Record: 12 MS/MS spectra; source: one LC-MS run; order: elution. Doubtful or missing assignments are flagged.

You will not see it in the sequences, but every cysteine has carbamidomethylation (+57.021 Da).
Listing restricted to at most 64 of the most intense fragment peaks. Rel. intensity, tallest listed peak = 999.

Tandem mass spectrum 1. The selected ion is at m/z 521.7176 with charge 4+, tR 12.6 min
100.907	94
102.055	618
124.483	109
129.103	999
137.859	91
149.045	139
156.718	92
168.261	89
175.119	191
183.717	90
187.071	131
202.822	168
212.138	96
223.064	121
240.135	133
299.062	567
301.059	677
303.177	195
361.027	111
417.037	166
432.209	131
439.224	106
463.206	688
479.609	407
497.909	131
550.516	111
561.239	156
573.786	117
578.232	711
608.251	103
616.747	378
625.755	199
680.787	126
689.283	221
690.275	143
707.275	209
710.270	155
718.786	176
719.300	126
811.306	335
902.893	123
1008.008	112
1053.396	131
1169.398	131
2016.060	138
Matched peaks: Imm-E at 102.055; y1 at 175.119; b2-H2O at 212.138; y2 at 303.177; b4 at 432.209; y3 at 463.206; y9^2 at 561.239; y4 at 578.232; y10-H2O^2 at 616.747; y10^2 at 625.755; b13^2 at 689.283; y11^2 at 690.275; y5 at 707.275; y12-NH3^2 at 710.270; y12^2 at 718.786
Peptide: TKSDESGEEKNGDEDCQR
Est. probability: 0.98
Molecular formula: C78H126N26O39S | Calculated monoisotopic mass: 2082.8396 Da | Source protein: La-related protein 1 (LARP1, Q6PKG0) | Species: Homo sapiens

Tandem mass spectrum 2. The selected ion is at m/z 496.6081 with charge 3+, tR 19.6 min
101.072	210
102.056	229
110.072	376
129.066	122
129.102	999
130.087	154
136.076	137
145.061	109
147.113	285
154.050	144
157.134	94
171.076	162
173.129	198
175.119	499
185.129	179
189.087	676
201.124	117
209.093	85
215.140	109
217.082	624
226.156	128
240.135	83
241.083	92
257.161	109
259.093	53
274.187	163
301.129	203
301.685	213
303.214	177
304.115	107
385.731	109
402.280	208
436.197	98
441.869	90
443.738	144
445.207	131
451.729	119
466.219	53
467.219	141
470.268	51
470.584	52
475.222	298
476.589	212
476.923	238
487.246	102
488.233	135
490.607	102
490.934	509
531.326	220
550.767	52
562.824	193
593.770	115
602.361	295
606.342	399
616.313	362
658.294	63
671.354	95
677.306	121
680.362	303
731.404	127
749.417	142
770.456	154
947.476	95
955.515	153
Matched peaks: Imm-E at 102.056; b2^2 at 129.102; y1 at 175.119; y4-H2O^2 at 257.161; y5^2 at 301.685; y2 at 303.214; y3 at 402.280; precursor-H2O^3 at 490.607; precursor-NH3^3 at 490.934; y4 at 531.326; y9-H2O^2 at 550.767; y5 at 602.361; y10^2 at 616.313; y11-H2O^2 at 671.354; y11^2 at 680.362; y6 at 731.404
Peptide: KKLEEEEAEVKR
Est. probability: 0.99
Molecular formula: C63H110N18O23 | Calculated monoisotopic mass: 1486.7991 Da | Source protein: Bromodomain-containing protein 8 (BRD8, Q9H0E9) | Species: Homo sapiens

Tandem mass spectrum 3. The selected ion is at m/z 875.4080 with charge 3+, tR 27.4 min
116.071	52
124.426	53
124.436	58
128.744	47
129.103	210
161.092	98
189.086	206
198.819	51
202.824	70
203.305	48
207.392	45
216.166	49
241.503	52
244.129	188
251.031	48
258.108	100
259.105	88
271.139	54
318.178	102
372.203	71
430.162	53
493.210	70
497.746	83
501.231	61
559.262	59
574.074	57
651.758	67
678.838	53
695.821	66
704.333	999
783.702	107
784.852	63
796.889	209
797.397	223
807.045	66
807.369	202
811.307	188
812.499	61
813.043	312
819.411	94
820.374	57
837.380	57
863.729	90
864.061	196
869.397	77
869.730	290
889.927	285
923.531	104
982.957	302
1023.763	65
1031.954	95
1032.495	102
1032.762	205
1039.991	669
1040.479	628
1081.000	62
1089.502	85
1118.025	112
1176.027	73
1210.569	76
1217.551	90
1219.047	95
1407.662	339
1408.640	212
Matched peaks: y1-H2O at 129.103; a2 at 161.092; b2 at 189.086; b3-H2O at 258.108; int(NGV) at 271.139; y3 at 318.178; int(WGK) at 372.203; b5-NH3 at 430.162; y13-NH3^2 at 695.821; y13^2 at 704.333; y22^3 at 783.702; y15^2 at 796.889; y15^2 M+1 at 797.397; precursor-H2O^3 at 869.397; precursor-NH3^3 at 869.730; y16^2 at 889.927; y18^2 at 982.957; y19^2 at 1039.991; y20-NH3^2 at 1081.000; y20^2 at 1089.502; y21^2 at 1118.025; b12 at 1217.551; y13 at 1407.662
Peptide: STSNGVNGEWGKPPNQHSNSDINGK
Est. probability: 0.90
Molecular formula: C108H166N36O41 | Calculated monoisotopic mass: 2623.2011 Da | Source protein: Trinucleotide repeat-containing gene 6C protein (TNRC6C, Q9HCJ0) | Species: Homo sapiens

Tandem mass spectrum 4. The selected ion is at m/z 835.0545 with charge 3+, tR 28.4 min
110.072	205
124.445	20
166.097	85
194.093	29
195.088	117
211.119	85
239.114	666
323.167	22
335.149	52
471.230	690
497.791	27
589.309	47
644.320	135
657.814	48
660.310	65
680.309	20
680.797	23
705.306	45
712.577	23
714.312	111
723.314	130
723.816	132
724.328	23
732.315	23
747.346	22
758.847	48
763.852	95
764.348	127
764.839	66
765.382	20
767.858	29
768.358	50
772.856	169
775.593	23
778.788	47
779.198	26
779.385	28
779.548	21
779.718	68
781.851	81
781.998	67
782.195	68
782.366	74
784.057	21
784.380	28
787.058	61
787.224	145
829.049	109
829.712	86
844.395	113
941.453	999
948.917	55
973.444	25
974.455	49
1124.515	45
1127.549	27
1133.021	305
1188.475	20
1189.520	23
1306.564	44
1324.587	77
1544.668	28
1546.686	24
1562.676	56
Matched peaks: Imm-H at 110.072; a2 at 211.119; b2 at 239.114; y2 at 335.149; y8^2 at 471.230; b6-H2O at 589.309; y5 at 660.310; b14-H2O^2 at 723.314; b14-NH3^2 at 723.816; b14^2 at 732.315; y6 at 747.346; b15-H2O^2 at 772.856; b15^2 at 781.851; precursor-H2O^3 at 829.049; y7 at 844.395; y8 at 941.453; y17^2 at 948.917; y21-NH3^2 at 1124.515; y10 at 1127.549; y21^2 at 1133.021; b15-H2O at 1544.668; b15 at 1562.676
Peptide: HTPIGTPHSNCSSSVPPSPVECR
Est. probability: 0.90
Molecular formula: C103H163N33O36S2 | Calculated monoisotopic mass: 2502.1380 Da | Source protein: DNA-binding protein RFX7 (RFX7, Q2KHR2) | Species: Homo sapiens

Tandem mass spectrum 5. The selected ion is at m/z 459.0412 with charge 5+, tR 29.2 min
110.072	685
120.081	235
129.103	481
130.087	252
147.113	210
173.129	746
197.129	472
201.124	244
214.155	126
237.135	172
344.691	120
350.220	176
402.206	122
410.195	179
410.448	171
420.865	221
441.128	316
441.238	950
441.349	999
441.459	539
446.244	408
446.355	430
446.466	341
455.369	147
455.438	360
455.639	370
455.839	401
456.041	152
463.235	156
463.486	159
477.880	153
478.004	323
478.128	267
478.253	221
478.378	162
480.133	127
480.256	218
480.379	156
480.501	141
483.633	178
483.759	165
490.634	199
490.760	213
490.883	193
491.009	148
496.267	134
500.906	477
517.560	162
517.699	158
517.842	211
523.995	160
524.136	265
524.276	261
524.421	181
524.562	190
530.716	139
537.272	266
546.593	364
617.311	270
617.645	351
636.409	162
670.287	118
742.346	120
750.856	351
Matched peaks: Imm-H at 110.072; y1-H2O at 129.103; y1-NH3 at 130.087; y1 at 147.113; a2 at 214.155; y6^2 at 344.691; int(LVH) at 350.220; y7^2 at 402.206; precursor-H2O^5 at 455.438; precursor-NH3^5 at 455.639; precursor-NH3^5 M+1 at 455.839; precursor-NH3^5 M+2 at 456.041; y13^3 at 500.906; y14^3 at 546.593; y16^3 at 617.311; y16^3 M+1 at 617.645; b6-H2O at 636.409; y13-NH3^2 at 742.346; y13^2 at 750.856
Peptide: QLSILVHPDKNQDDADRAQK
Est. probability: 0.90
Molecular formula: C96H159N31O34 | Calculated monoisotopic mass: 2290.1666 Da | Source protein: DnaJ homolog subfamily C member 8 (DNAJC8, O75937) | Species: Homo sapiens

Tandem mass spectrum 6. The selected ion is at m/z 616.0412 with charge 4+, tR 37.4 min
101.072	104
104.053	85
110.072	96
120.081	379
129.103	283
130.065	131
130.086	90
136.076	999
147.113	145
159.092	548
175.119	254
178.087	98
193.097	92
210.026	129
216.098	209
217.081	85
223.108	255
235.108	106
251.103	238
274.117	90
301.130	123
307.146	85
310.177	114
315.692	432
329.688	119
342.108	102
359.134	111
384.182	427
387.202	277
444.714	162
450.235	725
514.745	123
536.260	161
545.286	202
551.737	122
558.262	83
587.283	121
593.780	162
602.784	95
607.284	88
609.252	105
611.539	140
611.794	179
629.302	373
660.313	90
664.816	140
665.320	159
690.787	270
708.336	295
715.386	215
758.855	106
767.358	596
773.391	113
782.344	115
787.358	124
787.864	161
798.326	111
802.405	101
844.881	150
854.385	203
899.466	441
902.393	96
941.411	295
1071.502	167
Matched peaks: Imm-M at 104.053; y1-H2O at 129.103; y1-NH3 at 130.086; Imm-Y at 136.076; y1 at 147.113; Imm-W at 159.092; y2 at 310.177; b5^2 at 329.688; int(WGD) at 359.134; b6^2 at 387.202; b7^2 at 444.714; y7^2 at 450.235; b9-H2O^2 at 514.745; y9^2 at 536.260; b4 at 545.286; b10-H2O^2 at 558.262; y4 at 587.283; b11-H2O^2 at 593.780; b11^2 at 602.784; precursor-H2O^4 at 611.539; precursor-H2O^4 M+1 at 611.794; y10^2 at 629.302; y11^2 at 664.816; y11^2 M+1 at 665.320; y12^2 at 708.336; y5 at 715.386; y13^2 at 758.855; b6 at 773.391; y14^2 at 787.358; y14^2 M+1 at 787.864; y6 at 802.405; y15^2 at 844.881; y7 at 899.466; y16^2 at 902.393; y9 at 1071.502
Peptide: RKMEIDDGTSAWGDPSKYNYK
Est. probability: 0.99
Molecular formula: C107H161N29O36S | Calculated monoisotopic mass: 2460.1380 Da | Source protein: Trinucleotide repeat-containing gene 6A protein (TNRC6A, Q8NDV7) | Species: Homo sapiens

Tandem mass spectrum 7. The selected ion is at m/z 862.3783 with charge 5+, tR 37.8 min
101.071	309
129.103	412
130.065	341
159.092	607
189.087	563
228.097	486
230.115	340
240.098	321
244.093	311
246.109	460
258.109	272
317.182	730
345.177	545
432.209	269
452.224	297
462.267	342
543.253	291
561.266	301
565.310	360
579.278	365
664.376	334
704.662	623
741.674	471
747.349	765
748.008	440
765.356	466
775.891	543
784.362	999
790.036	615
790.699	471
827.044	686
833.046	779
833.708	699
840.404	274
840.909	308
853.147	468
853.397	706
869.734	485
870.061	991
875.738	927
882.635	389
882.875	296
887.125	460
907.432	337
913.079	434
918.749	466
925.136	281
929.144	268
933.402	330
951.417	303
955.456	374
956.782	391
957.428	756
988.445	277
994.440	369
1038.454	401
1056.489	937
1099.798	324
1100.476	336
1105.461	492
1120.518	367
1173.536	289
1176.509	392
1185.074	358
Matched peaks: Imm-Q at 101.071; Imm-W at 159.092; b2 at 189.087; b3-H2O at 228.097; int(TQ) at 230.115; int(EQ-H2O) at 240.098; int(QD) at 244.093; b3 at 246.109; int(EQ) at 258.109; a4 at 317.182; b4 at 345.177; b5 at 432.209; y4 at 462.267; b6-H2O at 561.266; b6 at 579.278; y19^3 at 704.662; y20^3 at 747.349; b7 at 765.356; y14^2 at 775.891; y21^3 at 790.036; y22^3 at 833.046; y23^3 at 875.738; y24^3 at 918.749; y17^2 at 955.456; y19^2 at 1056.489; y29^3 at 1105.461; y20^2 at 1120.518
Peptide: STGVSFWTQDSDENEQEQQSDTEEGSNKKETQTDSISR
Est. probability: 0.90
Molecular formula: C173H267N51O78 | Calculated monoisotopic mass: 4306.8494 Da | Source protein: Protein phosphatase 1 regulatory subunit 12A (PPP1R12A, O14974) | Species: Homo sapiens

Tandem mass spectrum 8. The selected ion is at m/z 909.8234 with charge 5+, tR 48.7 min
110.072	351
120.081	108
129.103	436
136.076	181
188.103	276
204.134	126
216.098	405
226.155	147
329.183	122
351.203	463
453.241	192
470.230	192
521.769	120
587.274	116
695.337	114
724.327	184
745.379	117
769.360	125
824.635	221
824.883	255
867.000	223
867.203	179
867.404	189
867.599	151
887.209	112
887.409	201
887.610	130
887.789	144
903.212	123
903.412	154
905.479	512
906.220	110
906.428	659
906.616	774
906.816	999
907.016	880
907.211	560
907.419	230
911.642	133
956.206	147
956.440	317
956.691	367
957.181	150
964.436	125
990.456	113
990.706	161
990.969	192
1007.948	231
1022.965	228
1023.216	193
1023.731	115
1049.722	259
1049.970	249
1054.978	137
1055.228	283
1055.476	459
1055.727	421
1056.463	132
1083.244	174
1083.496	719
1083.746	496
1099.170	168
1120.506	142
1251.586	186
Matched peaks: Imm-H at 110.072; Imm-F at 120.081; y1-H2O at 129.103; Imm-Y at 136.076; a2 at 188.103; y2 at 204.134; b2 at 216.098; b3 at 329.183; y3 at 351.203; y9^2 at 453.241; y10^2 at 521.769; y7 at 695.337; b6 at 724.327; y14^2 at 745.379; y20^3 at 769.360; y9 at 905.479; precursor-H2O^5 at 906.220; y17^2 at 964.436; y18^2 at 1007.948; b11 at 1251.586
Peptide: NTLEEHPETSLPKQEVYDEYKSYCDNLGYHPLSAADFGK
Est. probability: 0.90
Molecular formula: C201H294N50O69S | Calculated monoisotopic mass: 4544.0754 Da | Source protein: DNA-binding protein RFX7 (RFX7, Q2KHR2) | Species: Homo sapiens

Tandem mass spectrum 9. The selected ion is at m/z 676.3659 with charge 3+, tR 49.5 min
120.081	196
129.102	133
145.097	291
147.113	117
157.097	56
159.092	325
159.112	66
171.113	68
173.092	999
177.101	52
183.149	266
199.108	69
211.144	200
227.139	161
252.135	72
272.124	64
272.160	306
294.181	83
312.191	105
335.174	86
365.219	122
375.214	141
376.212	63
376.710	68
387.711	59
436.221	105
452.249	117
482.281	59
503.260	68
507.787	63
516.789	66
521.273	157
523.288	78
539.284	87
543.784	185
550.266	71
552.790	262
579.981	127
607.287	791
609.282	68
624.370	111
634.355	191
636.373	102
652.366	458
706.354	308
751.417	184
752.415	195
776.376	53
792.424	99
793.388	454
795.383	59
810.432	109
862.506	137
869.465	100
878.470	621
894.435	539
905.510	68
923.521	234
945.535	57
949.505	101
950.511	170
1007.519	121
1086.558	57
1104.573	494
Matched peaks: y1-H2O at 129.102; a2 at 145.097; y1 at 147.113; int(VG) at 157.097; int(AV) at 171.113; b2 at 173.092; int(LP-CO) at 183.149; int(LP) at 211.144; int(PPG) at 252.135; b3 at 272.160; int(VPP) at 294.181; int(PLT) at 312.191; y3 at 335.174; int(AVPP) at 365.219; y4 at 436.221; int(PPGLS) at 452.249; b6 at 523.288; int(PPGLSS) at 539.284; y11-H2O^2 at 543.784; y5 at 550.266; y11^2 at 552.790; y6 at 607.287; b7 at 636.373; y7 at 706.354; b9-H2O at 792.424; y8 at 793.388; b9 at 810.432; y18-H2O^2 at 869.465; y18^2 at 878.470; y9 at 894.435; b10-H2O at 905.510; b10 at 923.521; y10 at 1007.519; y11-H2O at 1086.558; y11 at 1104.573
Peptide: TAVPPGLSSLPLTSVGNTGMK
Est. probability: 0.99
Molecular formula: C88H151N23O29S | Calculated monoisotopic mass: 2026.0769 Da

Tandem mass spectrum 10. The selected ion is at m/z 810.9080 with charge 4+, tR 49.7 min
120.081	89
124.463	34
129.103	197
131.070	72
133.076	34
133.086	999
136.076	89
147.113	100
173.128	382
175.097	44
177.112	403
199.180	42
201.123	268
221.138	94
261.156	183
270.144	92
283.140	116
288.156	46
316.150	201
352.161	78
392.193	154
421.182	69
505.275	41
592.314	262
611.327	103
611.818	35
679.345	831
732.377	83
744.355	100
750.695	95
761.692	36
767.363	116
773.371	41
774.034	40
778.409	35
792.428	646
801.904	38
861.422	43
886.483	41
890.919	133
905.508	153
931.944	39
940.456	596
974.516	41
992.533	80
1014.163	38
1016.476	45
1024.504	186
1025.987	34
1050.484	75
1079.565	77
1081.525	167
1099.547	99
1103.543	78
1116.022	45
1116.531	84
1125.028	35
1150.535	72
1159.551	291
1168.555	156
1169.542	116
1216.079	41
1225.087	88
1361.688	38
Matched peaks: y1-H2O at 129.103; y1 at 147.113; a2 at 173.128; b2 at 201.123; y2 at 261.156; int(PAN) at 283.140; a3 at 288.156; b3 at 316.150; y3 at 392.193; y4 at 505.275; y5 at 592.314; y6 at 679.345; y7 at 792.428; b8 at 886.483; b17^2 at 890.919; y8 at 905.508; b18-NH3^2 at 931.944; b18^2 at 940.456; y9-H2O at 974.516; y9 at 992.533; y29^3 at 1014.163; b20^2 at 1024.504; y10 at 1079.565; b21^2 at 1081.525; b22-H2O^2 at 1116.022; b22-NH3^2 at 1116.531; b22^2 at 1125.028; b23-H2O^2 at 1159.551; b23^2 at 1168.555; y23-NH3^2 at 1169.542; b24-H2O^2 at 1216.079; b24^2 at 1225.087; y13 at 1361.688
Peptide: SLDLTVKEPSNESN(deam)GHAVPANSSLLSSLMNK
Est. probability: 0.80
Also possible: SLDLTVKEPSN(deam)ESNGHAVPANSSLLSSLMNK, 0.15
Source protein: Zinc finger protein castor homolog 1 (CASZ1, Q86V15) | Species: Homo sapiens

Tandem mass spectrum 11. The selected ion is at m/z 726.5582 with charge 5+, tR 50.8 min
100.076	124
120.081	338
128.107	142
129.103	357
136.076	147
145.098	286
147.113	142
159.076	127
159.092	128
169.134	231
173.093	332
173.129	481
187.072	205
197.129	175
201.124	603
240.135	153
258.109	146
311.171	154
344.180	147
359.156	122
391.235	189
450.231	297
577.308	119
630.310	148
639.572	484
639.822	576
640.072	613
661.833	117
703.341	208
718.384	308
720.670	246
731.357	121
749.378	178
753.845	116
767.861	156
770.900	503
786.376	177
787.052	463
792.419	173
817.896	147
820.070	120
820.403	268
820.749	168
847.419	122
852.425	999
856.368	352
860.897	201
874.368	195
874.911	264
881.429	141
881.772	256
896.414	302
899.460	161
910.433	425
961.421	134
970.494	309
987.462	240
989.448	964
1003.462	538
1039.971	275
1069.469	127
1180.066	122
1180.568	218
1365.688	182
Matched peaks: Imm-F at 120.081; Imm-Y at 136.076; int(PVN) at 311.171; y4 at 450.231; y20^3 at 787.052; y21^3 at 820.070; y21^3 M+1 at 820.403; y22^3 at 852.425; b8-H2O at 856.368; b8 at 874.368; y23^3 at 881.429; b9 at 987.462; y9 at 1069.469; y20^2 at 1180.066; y10-NH3 at 1180.568
Peptide: EDVTKDADLSPVNASIIKENYEKDEDFLSSTR
Est. probability: 0.60

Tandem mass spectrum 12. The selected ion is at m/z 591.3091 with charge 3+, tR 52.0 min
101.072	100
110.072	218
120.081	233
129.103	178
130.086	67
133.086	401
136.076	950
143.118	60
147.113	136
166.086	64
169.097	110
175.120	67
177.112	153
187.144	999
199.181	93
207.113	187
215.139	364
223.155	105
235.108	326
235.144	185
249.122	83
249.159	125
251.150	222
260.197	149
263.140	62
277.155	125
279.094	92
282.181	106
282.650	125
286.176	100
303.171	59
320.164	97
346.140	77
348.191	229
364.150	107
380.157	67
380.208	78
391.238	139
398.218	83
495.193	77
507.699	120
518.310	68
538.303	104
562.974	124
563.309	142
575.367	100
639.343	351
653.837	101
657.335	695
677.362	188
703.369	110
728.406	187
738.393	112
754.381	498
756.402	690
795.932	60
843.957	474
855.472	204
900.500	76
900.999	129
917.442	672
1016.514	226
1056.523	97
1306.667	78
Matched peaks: Imm-H at 110.072; Imm-F at 120.081; y1-H2O at 129.103; y1-NH3 at 130.086; Imm-Y at 136.076; y1 at 147.113; a2 at 223.155; int(VY-CO) at 235.144; int(FT) at 249.122; b2 at 251.150; y2 at 260.197; int(VY) at 263.140; b6-H2O^2 at 320.164; int(DTF-H2O) at 346.140; int(DTF) at 364.150; b3-H2O at 380.208; y3 at 391.238; b3 at 398.218; int(DTFM) at 495.193; y4 at 538.303; b6 at 657.335; a7 at 728.406; b7-H2O at 738.393; y6 at 754.381; b7 at 756.402; b8 at 855.472; y7 at 917.442; y8 at 1016.514
Peptide: HLFTTGVVYDTFMLK
Est. probability: 0.99
Molecular formula: C84H126N18O22S | Calculated monoisotopic mass: 1770.9015 Da | Source protein: Histone deacetylase 5 (HDAC5, Q9UQL6) | Species: Homo sapiens

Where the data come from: The sample was obtained from Homo sapiens. Sample details: strain: HEK293T; medium: DMEM with 10% fetal calf serum and 2 mM glutamine; method: Q Exactive, HCD, label-free. Proteolysis: trypsin. Dissociation method: HCD.